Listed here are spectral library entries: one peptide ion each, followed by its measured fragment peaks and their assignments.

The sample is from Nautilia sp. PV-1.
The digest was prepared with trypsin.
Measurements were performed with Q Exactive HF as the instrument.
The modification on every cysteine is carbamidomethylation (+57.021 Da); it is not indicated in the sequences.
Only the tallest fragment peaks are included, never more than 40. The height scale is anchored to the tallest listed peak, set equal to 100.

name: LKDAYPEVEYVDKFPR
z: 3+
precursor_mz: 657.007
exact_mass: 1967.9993
mz_array: [102.055,110.072,120.081,129.102,136.076,147.113,187.071,214.396,214.409,227.103,242.186,269.795,274.171,303.352,330.093,419.240,547.334,662.362,689.852,761.430,771.383,864.409,885.554,924.494,1053.530,1152.604,1378.693,1379.714,1409.722]
intensity_array: [7,6,8,100,51,9,8,32,54,8,8,6,7,12,7,10,29,21,57,8,11,10,8,27,13,10,10,19,7]
ann: ["immonium E",null,"immonium F",null,"immonium Y",null,"internal DA",null,null,"internal PE","b2",null,"y4^2+",null,null,"y3","y4","y5","y11^2+","y6","y12^2+","y14^2+",null,"y7","y8","y9","y11",null,null]
Chance of being right: 99%

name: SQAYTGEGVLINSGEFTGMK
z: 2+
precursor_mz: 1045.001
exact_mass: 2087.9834
mz_array: [207.687,214.144,216.098,287.134,313.048,335.173,793.364,856.382,970.426,1083.509,1196.590,1352.677,1538.744,1639.790]
intensity_array: [6,100,22,28,6,6,7,11,28,20,24,23,10,10]
ann: [null,null,"b2","b3",null,"y3",null,"y8","y9","y10","y11","y13","y15","y16"]
Chance of being right: 99%

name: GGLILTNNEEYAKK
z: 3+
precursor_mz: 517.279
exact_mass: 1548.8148
mz_array: [110.071,115.050,120.081,129.102,130.086,136.075,147.113,183.113,186.124,187.144,198.087,199.180,214.694,214.708,215.138,216.098,227.175,228.134,275.207,294.181,303.348,313.223,346.244,498.241,509.307,510.257,540.253,548.766,596.302,605.309,609.324,638.350,661.849,708.391,767.390,821.404,881.432,995.479,1079.503,1096.523]
intensity_array: [9,16,33,59,31,15,44,18,28,41,18,100,30,29,26,20,44,97,16,9,14,29,20,20,27,20,14,65,20,52,34,36,22,24,23,23,35,59,14,80]
ann: [null,"b2",null,"y1-H2O","y1-NH3","immonium Y","y1",null,null,"internal LT-CO","internal TN-H2O","internal LI-CO",null,null,"internal LT","internal TN","internal LI","b3","y2",null,null,null,"y3","y8^2+","y4",null,"y9-NH3^2+","y9^2+","y10-H2O^2+","y10^2+",null,"y5","y11^2+",null,"y6",null,"y7","y8","y9-NH3","y9"]
Chance of being right: 99%

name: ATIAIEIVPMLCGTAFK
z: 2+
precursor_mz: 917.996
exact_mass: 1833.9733
mz_array: [136.075,147.112,268.165,286.176,339.201,357.212,445.978,468.243,523.285,581.325,713.658,1024.489,1123.562,1236.640,1365.672,1452.920,1792.995]
intensity_array: [8,9,33,10,11,32,10,9,11,13,10,100,41,16,14,12,10]
ann: [null,"y1","b3-H2O","b3","b4-H2O","b4",null,null,"y5","b6-H2O",null,"y9","y10","y11","y12",null,null]
Chance of being right: 99%

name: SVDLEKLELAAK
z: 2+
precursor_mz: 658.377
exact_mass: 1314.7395
mz_array: [129.102,130.086,136.076,147.113,152.082,159.113,185.128,187.107,201.123,214.761,214.771,214.785,216.134,218.150,223.118,229.118,234.144,251.114,302.134,303.326,346.187,409.255,462.254,494.210,555.344,565.325,576.350,649.341,740.341,763.408,772.491,839.414,901.531,914.478,952.498,969.462,1014.617,1065.581,1129.644,1136.622]
intensity_array: [71,36,16,63,100,90,18,34,43,12,57,66,13,22,38,16,44,71,63,20,41,13,12,13,12,49,18,36,19,18,19,18,19,13,13,13,14,20,38,17]
ann: ["y1-H2O","y1-NH3",null,"y1",null,"a2",null,"b2","y2-NH3",null,null,null,null,"y2",null,null,null,null,"b3",null,null,null,null,null,null,"y10^2+",null,null,null,null,"y7",null,"y8","b8",null,null,"y9",null,"y10",null]
Chance of being right: 99%